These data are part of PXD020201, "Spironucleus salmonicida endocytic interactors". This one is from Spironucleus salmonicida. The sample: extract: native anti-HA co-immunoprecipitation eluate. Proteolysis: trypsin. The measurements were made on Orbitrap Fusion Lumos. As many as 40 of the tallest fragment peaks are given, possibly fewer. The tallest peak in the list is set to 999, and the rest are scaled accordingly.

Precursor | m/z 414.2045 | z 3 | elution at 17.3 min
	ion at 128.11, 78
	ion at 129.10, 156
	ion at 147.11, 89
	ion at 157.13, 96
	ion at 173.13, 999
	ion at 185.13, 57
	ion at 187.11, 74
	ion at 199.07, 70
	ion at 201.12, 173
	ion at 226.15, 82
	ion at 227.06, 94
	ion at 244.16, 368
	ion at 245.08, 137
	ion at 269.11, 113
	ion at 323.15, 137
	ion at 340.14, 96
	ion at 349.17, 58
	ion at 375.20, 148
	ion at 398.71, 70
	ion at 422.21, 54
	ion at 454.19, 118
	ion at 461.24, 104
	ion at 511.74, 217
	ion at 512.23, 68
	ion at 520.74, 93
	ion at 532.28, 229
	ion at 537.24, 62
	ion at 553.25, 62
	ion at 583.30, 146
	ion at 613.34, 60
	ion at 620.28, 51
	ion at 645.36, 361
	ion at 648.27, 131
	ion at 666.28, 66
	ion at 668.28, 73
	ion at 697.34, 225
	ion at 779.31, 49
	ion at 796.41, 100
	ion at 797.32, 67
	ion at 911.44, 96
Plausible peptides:
  TVEDVNAHMPK - 0.99
PTMs: none | Precursor mass error: -0.1 ppm | Bonds covered: 8 of 10 | Source protein: Pyruvate-flavodoxin oxidoreductase 4 (SS50377_12070, K7R8N0) | Protein positions: 518-528 | Taxon: Spironucleus salmonicida
Peaks accounted for: 147.11 is y1; 244.16 is y2; 375.20 is y3; 583.30 is y5; 697.34 is y6; 349.17 is y6(2+); 796.41 is y7; 398.71 is y7(2+); 911.44 is y8; 520.74 is y9(2+); 201.12 is b2; 129.10 is y1-H2O; 226.15 is y2-H2O; 511.74 is y9-H2O(2+); 512.23 is y9-NH3(2+); 173.13 is a2; 227.06 is int ED-H2O; 245.08 is int ED; 269.11 is int HM; 323.15 is int NAH; 340.14 is int AHM; 422.21 is int VNAH; 454.19 is int NAHM